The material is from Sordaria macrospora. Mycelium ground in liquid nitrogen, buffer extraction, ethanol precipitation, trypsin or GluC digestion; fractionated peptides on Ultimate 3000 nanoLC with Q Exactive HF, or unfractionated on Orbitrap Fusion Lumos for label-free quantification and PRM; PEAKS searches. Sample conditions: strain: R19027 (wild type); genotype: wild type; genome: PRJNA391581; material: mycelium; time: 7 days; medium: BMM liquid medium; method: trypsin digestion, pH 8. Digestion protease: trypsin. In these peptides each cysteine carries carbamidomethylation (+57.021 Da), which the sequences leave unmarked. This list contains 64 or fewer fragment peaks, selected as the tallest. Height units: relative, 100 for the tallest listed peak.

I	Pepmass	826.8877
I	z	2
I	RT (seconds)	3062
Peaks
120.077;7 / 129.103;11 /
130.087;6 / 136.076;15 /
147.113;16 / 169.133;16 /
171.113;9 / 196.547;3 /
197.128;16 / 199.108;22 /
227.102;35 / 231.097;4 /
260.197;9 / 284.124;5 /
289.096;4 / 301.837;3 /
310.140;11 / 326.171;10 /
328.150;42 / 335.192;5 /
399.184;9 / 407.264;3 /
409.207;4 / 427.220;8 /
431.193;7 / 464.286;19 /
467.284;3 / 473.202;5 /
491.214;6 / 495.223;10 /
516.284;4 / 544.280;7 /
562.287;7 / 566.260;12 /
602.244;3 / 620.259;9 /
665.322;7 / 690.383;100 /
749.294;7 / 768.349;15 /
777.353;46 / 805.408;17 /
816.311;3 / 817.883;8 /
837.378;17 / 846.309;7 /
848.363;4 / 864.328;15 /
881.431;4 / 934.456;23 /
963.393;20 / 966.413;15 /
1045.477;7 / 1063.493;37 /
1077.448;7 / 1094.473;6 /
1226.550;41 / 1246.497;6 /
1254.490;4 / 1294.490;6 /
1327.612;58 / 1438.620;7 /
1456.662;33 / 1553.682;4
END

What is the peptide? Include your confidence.
VPETYEEDPEGFIK
Certainty: 99%
Close rivals: n/a

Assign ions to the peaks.
mz,ion
129.103,y1-H2O
130.087,y1-NH3
136.076,Imm-Y
147.113,y1
169.133,a2
197.128,b2
199.108,PE-CO internal
227.102,PE internal
231.097,ET internal
260.197,y2
284.124,PEG internal
310.140,PET-H2O internal
326.171,b3
328.150,PET internal
407.264,y3
409.207,b4-H2O
427.220,b4
431.193,PEGF internal
464.286,y4
491.214,PETY internal
544.280,PEGFI internal
620.259,PETYE internal
690.383,y6
749.294,PETYEE internal
768.349,y13-H2O^2+
777.353,y13^2+
805.408,y7
817.883,precursor-H2O^2+
848.363,b7
934.456,y8
963.393,b8
1045.477,y9-H2O
1063.493,y9
1226.550,y10
1246.497,b11
1327.612,y11

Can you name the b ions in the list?
b2, b3, b4, b7, b8 and b11.